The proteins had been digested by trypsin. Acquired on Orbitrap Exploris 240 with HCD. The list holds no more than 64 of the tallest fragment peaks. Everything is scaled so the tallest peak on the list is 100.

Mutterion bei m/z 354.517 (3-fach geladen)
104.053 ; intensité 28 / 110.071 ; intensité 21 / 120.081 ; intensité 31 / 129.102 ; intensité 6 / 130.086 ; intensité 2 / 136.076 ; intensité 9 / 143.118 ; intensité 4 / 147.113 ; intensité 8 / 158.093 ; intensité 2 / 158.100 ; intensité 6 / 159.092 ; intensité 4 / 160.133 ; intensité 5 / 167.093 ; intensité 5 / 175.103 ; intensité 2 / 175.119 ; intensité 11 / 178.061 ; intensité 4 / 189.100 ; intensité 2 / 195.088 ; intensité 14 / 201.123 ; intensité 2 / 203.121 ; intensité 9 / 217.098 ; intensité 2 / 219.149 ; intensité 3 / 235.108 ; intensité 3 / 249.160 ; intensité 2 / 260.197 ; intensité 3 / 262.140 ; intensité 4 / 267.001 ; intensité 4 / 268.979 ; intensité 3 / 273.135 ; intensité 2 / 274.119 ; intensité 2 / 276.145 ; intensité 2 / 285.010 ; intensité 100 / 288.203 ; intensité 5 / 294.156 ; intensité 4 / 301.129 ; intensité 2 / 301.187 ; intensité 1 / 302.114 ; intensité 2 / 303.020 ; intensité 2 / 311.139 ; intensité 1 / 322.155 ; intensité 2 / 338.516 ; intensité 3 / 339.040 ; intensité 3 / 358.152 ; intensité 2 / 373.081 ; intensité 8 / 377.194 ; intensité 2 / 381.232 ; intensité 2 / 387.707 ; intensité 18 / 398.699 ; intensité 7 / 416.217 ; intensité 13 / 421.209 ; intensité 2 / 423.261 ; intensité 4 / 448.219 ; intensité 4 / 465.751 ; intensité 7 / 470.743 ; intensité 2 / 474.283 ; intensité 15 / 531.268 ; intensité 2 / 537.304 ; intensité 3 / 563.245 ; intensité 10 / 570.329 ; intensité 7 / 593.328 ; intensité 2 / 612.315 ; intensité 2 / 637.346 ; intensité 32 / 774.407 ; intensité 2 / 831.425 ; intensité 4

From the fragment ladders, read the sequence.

Charge 3+ and m/z 354.517 put the neutral mass of the precursor at 1060.529 Da.

Beginning at water plus a proton (19.018), read the y ions from the C-terminus:
y1 175.119: +156.101 = R
y2 288.203: +113.084 = L/I
y3 474.283: +186.080 = W
y4 637.346: +163.063 = Y
y5 774.407: +137.061 = H
y6 831.425: +57.018 = G
Step from the last y ion to MH+: 230.11 = a mass that would fit M + V

Result: [230.11 Da]GHYWLR, incomplete where a mass is shown. Read L as L or I.

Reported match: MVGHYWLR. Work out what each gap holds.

Gap 230.11 -> MV (230.109)
Calculated mass 1060.528 Da; observed 1060.529 Da.

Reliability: confident
Interpreted peaks:
637.346 → y4
104.053 → immonium M
110.071 → immonium H
387.707 → y5²⁺
474.283 → y3
416.217 → y6²⁺
175.119 → y1
136.076 → immonium Y
203.121 → a2
465.751 → y7²⁺
288.203 → y2
294.156 → internal-VGH
831.425 → y6
159.092 → immonium W
774.407 → y5
358.152 → internal-GHY
531.268 → precursor²⁺
158.093 → y1-NH3